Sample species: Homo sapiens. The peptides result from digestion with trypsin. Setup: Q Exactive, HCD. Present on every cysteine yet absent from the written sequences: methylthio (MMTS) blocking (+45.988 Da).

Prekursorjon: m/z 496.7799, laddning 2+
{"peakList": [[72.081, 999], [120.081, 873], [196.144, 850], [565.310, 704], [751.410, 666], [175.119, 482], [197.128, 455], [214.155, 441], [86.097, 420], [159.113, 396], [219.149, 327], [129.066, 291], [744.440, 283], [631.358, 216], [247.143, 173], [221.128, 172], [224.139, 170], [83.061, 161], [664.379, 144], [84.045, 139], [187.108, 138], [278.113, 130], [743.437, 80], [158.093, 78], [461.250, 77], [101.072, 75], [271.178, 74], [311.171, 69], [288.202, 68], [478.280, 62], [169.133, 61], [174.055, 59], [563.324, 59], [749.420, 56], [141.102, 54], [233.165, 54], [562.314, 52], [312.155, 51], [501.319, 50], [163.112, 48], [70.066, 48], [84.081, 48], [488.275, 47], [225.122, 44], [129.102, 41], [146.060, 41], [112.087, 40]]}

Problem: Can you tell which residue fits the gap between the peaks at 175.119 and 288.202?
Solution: Taking the difference yields 113.083, in agreement with leucine or isoleucine (L/I), residue mass 113.084.

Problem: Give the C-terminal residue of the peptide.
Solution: Arginine, symbol R.

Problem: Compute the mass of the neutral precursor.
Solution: With 1.00728 as the proton mass, (m/z − 1.00728) × 2 = 991.545 Da.

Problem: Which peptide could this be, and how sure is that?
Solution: QISVSW[Trp->Kynurenin]LR - very likely, 90%

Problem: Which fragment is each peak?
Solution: 72.081 V immonium; 565.310 y4; 751.410 y6; 175.119 y1; 214.155 a2; 86.097 L/I immonium; 159.113 int SV-CO; 224.139 b2-H2O; 664.379 y5; 84.045 Q-NH3 immonium; 187.108 int SV; 278.113 int SW[Trp->Kynurenin]; 158.093 y1-NH3; 461.250 y3-NH3; 101.072 a1; 271.178 y2-NH3; 311.171 b3-H2O; 288.202 y2; 478.280 y3; 312.155 b3-NH3; 225.122 b2-NH3; 112.087 R-NH3 immonium

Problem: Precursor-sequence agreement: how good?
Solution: Compared with the calculated m/z (496.7798), the error amounts to +0.2 ppm.

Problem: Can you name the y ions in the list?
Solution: y1, y2, y3, y4, y5 and y6.

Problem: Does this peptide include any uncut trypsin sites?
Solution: Count: 0.